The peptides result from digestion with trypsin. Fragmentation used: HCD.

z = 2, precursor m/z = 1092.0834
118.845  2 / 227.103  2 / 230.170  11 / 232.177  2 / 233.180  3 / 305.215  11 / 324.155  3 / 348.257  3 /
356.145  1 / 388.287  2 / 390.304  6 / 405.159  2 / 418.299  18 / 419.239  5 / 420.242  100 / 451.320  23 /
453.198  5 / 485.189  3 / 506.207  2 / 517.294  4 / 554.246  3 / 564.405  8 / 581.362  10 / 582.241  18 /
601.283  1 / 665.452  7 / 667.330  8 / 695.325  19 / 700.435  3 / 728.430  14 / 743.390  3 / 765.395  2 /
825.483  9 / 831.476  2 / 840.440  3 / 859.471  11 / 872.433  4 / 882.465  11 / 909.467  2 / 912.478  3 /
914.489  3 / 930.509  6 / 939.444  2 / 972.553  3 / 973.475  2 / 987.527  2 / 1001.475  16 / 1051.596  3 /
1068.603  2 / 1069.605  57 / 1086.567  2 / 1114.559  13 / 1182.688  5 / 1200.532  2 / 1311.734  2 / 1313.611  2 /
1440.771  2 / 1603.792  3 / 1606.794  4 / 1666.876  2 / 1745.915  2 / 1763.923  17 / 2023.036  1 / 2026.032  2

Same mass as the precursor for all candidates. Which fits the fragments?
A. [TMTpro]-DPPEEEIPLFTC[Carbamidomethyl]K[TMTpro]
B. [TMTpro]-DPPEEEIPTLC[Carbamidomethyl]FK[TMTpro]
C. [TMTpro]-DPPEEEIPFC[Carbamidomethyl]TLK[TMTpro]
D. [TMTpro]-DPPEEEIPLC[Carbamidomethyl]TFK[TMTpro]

C fits best.

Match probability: 99%
Peak annotations: 227.103 = int. PE | 305.215 = intact tag | 324.155 = int. PPE | 356.145 = int. PEE | 405.159 = int. PFC[Carbamidomethyl] | 420.242 = b1 | 451.320 = y1 | 453.198 = int. PPEE | 485.189 = int. PEEE | 506.207 = int. PFC[Carbamidomethyl]T | 517.294 = b2 | 564.405 = y2 | 582.241 = int. PPEEE | 665.452 = y3 | 695.325 = int. PPEEEI | 743.390 = b4 | 825.483 = y4 | 872.433 = b5 | 882.465 = y12 2+ | 972.553 = y5 | 973.475 = a6 | 1001.475 = b6 | 1051.596 = y6-H2O | 1069.605 = y6 | 1086.567 = a7 | 1114.559 = b7 | 1182.688 = y7 | 1311.734 = y8 | 1440.771 = y9 | 1666.876 = y11 | 1745.915 = y12-H2O | 1763.923 = y12